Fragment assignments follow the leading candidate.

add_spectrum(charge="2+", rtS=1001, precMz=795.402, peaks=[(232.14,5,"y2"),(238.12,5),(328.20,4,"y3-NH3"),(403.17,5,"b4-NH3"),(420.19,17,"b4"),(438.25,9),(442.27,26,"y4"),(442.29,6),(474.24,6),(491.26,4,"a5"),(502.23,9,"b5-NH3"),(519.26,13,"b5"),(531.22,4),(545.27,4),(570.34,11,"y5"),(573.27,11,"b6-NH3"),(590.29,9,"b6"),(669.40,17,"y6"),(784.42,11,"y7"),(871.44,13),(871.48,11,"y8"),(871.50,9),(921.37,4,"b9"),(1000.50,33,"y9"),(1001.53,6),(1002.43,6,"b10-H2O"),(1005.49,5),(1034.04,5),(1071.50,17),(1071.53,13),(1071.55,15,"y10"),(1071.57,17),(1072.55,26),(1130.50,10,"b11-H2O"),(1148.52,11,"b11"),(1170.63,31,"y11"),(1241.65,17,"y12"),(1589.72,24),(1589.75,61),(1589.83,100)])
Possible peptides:
  YGQAVAESDVQPLGR (99%)
PTMs: none
Formula: C68H108N20O24
Intensity explained: 46%
Bonds covered: 10 of 14
Measured neutral mass: 1588.789 Da
Order not shown by the fragments: Y1-Q3, P12-L13, G14-R15

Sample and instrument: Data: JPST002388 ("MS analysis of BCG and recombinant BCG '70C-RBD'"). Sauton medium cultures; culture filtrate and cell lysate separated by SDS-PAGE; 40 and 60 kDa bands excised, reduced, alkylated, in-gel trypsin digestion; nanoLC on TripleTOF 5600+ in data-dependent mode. Sample conditions: organism: Mycobacterium bovis BCG; medium: Sauton medium; extract: SDS-PAGE gel band, in-gel trypsin digest. The enzyme used for digestion was trypsin. The mass spectrometer was TripleTOF 5600.